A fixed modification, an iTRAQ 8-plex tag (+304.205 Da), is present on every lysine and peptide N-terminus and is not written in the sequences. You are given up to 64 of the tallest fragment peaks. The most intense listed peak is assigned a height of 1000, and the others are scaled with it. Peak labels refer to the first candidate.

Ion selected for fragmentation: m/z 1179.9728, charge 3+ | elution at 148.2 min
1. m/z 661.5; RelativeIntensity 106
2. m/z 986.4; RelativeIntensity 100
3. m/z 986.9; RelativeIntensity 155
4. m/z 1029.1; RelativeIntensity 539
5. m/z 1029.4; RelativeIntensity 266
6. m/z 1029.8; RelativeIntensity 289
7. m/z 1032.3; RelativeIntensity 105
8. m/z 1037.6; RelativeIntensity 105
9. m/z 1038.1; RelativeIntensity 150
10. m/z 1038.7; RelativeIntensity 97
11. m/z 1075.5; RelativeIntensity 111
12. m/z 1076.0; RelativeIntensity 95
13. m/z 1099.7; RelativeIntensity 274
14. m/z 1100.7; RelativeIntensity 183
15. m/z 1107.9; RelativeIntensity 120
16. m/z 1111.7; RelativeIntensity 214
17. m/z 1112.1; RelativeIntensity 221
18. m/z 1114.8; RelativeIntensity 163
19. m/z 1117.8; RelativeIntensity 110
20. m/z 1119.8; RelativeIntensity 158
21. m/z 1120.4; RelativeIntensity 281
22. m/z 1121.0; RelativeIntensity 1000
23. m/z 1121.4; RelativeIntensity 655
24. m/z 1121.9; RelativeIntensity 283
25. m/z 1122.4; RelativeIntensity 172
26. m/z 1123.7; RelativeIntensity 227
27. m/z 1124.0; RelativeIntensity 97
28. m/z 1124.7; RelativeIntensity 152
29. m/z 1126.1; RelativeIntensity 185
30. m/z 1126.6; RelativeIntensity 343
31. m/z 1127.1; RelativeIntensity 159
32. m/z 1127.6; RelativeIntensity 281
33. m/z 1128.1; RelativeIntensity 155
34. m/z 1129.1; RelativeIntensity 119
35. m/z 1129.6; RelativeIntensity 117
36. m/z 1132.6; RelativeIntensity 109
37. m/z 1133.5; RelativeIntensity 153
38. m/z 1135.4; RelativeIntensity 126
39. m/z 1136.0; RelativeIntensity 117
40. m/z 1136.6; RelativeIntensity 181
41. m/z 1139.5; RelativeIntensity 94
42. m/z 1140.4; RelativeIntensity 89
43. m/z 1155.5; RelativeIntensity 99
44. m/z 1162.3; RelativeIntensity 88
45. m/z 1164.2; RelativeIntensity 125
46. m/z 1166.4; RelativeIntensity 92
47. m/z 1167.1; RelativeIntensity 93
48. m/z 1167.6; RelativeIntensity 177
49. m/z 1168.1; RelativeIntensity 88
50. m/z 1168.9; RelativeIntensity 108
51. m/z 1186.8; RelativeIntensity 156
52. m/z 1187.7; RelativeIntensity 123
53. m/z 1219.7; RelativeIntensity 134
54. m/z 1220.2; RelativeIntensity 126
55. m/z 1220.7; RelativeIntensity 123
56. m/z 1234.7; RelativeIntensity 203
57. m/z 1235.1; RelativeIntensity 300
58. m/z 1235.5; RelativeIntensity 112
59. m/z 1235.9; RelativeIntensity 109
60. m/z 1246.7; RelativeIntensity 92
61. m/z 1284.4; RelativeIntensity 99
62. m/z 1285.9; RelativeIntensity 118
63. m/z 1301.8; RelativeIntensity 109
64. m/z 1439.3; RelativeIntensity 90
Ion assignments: y3 at 661.5, y7 at 1099.7, y7 iso1 at 1100.7, b17^2 at 1126.6, y8 at 1186.8, y8 iso1 at 1187.7, b19^2 at 1220.2, y19^2 at 1235.1, y9 at 1285.9, b23^2 at 1439.3
Assignment: LVVAVHFEN[Deamidated]SQDVFSFQVSPNLNPIK
Reliability: very weak, 20%
Not ruled out: LVVAVHFENSQ[Deamidated]DVFSFQVSPNLNPIK (very weak, 15%); LVVAVHFENSQDVFSFQ[Deamidated]VSPNLNPIK (very weak, 15%); anything else (weak, 50%)
Precursor neutral mass: 3536.897 Da

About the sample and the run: Species sampled: Mus musculus. Conditions of this sample: strain: Ht22; material: cells; extract: PI3K p85 immunoprecipitate; mixed channels: astrocyte conditioned media x3, cell-free media x3, blocking-peptide negative control. Proteolytic enzyme: trypsin. Spectra were recorded on Orbitrap Fusion using CID fragmentation. Low-resolution MS/MS; allow 0.5 m/z on fragment masses.